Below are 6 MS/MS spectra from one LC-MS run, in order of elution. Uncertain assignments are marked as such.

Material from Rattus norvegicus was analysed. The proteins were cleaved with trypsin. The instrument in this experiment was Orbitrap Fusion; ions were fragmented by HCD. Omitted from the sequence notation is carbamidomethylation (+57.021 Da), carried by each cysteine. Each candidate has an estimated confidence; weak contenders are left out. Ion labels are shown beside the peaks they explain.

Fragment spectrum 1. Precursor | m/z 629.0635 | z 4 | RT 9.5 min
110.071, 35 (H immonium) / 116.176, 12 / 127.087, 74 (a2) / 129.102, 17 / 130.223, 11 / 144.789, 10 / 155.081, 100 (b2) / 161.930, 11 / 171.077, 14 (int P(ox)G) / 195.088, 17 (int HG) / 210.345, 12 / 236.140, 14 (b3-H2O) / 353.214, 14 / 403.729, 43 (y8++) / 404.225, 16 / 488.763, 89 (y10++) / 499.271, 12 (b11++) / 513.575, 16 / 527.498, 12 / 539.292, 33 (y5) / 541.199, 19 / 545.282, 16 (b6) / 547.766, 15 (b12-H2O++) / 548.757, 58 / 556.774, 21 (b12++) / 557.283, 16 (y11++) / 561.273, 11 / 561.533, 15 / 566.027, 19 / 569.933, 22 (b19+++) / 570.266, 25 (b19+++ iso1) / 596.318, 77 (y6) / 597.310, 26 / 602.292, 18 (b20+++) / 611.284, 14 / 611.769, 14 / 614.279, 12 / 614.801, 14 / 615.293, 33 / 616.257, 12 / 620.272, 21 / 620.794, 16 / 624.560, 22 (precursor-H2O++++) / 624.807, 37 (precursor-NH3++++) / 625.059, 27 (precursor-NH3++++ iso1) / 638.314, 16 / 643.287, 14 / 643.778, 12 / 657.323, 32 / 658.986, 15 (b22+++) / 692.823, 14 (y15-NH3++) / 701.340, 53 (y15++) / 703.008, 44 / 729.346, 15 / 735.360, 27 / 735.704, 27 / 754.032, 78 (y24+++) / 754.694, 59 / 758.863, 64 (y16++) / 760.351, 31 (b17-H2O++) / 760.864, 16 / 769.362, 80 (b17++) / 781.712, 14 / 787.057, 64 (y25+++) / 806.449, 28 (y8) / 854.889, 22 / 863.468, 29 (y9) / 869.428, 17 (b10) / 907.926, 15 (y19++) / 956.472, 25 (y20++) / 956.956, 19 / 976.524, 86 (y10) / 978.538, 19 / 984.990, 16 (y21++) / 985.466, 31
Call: GPVGPHGPP(ox)GKDGSSGHP(ox)GPIGPP(ox)GPR [65%]

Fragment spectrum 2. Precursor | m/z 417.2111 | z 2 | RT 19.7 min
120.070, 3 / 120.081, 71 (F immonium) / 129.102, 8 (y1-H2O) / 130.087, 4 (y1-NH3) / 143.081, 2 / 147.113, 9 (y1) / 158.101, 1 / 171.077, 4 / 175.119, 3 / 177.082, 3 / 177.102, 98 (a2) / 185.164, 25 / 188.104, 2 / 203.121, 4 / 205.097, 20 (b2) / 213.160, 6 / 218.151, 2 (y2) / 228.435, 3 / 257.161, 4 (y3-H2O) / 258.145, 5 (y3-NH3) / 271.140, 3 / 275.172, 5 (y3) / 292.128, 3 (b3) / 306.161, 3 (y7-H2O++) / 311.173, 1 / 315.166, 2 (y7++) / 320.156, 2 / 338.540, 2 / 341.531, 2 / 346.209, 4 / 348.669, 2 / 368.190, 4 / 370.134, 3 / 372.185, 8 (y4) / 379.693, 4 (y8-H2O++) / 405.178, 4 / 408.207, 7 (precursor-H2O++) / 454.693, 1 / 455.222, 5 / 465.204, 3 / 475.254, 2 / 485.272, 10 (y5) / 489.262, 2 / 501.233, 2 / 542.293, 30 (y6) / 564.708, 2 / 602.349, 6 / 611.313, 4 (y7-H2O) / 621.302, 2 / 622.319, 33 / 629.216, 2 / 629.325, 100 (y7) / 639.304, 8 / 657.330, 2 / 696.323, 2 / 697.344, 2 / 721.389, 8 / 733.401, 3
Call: GFSGLD(-h2o)GAK [90%]

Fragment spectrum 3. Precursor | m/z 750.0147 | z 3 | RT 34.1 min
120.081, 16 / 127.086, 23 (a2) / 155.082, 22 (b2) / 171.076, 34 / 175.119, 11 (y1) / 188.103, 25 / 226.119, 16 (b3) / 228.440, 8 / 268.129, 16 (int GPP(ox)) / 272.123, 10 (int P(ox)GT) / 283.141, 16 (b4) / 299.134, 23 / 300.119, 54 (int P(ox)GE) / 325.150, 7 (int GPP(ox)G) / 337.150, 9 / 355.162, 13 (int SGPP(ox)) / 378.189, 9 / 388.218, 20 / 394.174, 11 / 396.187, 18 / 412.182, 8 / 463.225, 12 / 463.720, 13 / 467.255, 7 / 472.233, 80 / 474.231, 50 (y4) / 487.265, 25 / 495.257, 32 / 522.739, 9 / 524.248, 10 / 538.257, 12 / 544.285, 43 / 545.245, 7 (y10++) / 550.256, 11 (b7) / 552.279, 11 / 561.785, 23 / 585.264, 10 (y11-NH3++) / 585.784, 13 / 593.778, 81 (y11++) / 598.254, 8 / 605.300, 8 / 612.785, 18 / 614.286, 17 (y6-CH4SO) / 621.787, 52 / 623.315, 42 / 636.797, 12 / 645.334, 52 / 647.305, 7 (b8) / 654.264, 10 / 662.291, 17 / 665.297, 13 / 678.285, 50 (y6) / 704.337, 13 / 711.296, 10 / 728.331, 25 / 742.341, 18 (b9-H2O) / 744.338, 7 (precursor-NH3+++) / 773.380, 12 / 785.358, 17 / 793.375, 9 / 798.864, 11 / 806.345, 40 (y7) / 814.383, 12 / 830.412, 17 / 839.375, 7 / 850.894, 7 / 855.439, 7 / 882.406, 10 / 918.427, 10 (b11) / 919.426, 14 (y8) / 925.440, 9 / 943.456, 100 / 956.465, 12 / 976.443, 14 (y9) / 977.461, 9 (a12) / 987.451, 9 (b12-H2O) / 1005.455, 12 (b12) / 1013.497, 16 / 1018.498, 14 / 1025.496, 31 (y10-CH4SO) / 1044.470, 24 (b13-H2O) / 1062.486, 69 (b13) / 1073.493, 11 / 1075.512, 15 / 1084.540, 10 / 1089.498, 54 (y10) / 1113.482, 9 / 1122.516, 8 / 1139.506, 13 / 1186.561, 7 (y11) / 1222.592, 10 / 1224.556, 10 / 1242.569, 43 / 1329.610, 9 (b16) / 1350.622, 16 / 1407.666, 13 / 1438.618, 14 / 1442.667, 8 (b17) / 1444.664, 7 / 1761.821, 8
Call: GPAGPP(ox)GPP(ox)GTSGPP(ox)GLQGM(ox)P(ox)GER [45%] / GPAGP(ox)PGPP(ox)GTSGPP(ox)GLQGM(ox)P(ox)GER [15%] / GPAGPP(ox)GP(ox)PGTSGPP(ox)GLQGM(ox)P(ox)GER [5%]

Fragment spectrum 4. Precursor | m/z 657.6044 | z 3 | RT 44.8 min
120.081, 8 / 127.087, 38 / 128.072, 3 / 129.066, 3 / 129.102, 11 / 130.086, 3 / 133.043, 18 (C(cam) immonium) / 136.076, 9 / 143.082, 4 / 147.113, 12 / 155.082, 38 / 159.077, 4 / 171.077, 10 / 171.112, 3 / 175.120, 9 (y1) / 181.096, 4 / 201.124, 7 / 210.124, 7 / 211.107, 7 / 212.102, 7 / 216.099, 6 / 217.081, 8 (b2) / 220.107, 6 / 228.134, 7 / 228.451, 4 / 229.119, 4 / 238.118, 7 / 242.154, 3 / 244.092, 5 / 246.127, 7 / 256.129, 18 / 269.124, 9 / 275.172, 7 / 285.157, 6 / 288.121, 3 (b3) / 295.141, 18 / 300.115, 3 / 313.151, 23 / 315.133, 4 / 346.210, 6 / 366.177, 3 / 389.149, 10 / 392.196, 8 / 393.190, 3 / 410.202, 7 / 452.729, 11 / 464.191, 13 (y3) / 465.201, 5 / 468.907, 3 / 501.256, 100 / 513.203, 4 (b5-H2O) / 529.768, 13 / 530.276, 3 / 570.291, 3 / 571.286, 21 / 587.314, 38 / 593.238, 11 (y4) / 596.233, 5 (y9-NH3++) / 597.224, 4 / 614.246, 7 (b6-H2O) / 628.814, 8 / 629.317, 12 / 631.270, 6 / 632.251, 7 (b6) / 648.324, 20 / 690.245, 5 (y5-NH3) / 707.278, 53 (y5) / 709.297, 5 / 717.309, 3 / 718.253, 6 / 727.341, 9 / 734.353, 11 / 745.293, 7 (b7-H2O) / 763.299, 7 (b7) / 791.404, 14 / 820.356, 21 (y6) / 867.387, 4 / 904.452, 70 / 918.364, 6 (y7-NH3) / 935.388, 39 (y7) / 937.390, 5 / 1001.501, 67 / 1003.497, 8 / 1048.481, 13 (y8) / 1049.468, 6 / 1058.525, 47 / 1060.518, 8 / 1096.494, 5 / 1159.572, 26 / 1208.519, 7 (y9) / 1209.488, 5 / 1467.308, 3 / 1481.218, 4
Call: TN(deam)ADQTMCLDINECER [75%] / TNADQ(deam)TMCLDINECER [5%]

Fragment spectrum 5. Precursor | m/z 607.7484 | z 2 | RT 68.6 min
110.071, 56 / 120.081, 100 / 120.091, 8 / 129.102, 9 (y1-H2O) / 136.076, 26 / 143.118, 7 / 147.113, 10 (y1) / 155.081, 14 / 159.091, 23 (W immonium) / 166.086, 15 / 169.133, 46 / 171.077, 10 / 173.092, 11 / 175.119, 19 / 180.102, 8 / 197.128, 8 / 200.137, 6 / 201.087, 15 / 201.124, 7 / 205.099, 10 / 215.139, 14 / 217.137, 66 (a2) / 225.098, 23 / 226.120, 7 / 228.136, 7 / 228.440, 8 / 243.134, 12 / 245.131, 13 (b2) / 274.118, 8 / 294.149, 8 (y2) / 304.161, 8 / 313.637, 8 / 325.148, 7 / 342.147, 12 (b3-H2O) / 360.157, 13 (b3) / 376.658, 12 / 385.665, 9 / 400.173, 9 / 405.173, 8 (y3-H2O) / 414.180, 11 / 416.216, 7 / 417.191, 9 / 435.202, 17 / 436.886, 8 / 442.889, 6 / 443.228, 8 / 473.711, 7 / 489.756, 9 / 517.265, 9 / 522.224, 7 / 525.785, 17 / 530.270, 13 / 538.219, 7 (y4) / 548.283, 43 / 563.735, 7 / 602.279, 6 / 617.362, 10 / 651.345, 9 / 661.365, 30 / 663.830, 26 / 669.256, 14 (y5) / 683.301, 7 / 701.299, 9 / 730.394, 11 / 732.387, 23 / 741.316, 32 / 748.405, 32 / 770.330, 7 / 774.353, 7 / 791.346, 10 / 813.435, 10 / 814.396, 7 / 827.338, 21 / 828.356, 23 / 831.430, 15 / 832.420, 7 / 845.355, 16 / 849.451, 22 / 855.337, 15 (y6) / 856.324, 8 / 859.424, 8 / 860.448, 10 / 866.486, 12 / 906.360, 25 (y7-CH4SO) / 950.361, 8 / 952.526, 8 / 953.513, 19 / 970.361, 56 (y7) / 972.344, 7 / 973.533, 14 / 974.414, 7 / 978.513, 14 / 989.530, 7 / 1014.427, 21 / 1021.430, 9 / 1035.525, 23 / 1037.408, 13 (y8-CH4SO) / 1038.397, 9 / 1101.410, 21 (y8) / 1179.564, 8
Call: IMDWMDEM(ox)K [95%]

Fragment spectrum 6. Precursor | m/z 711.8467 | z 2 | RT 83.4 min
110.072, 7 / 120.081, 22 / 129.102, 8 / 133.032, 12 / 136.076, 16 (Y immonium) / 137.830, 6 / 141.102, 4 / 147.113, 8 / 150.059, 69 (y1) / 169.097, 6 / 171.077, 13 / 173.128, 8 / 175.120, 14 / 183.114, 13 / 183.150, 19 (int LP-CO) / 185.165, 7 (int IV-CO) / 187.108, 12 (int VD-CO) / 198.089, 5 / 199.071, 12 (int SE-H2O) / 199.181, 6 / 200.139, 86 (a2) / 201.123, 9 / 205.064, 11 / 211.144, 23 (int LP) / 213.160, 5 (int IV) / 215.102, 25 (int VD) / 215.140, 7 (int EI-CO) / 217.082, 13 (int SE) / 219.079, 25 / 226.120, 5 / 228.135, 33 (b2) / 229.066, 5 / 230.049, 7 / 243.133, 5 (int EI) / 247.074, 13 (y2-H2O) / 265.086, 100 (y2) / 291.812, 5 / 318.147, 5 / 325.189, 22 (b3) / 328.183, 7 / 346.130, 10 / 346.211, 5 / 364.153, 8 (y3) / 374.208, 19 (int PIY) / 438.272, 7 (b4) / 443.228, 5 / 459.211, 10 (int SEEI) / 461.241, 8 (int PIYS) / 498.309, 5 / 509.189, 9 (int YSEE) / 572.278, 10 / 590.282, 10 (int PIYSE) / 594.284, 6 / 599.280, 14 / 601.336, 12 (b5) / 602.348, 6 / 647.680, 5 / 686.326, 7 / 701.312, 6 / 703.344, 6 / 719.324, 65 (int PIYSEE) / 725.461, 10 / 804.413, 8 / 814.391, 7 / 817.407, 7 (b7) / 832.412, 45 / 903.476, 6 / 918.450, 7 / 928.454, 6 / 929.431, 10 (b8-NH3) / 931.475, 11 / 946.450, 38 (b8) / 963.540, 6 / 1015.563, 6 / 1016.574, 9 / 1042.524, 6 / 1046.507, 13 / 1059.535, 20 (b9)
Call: NLPIYSEEIVDM [99%]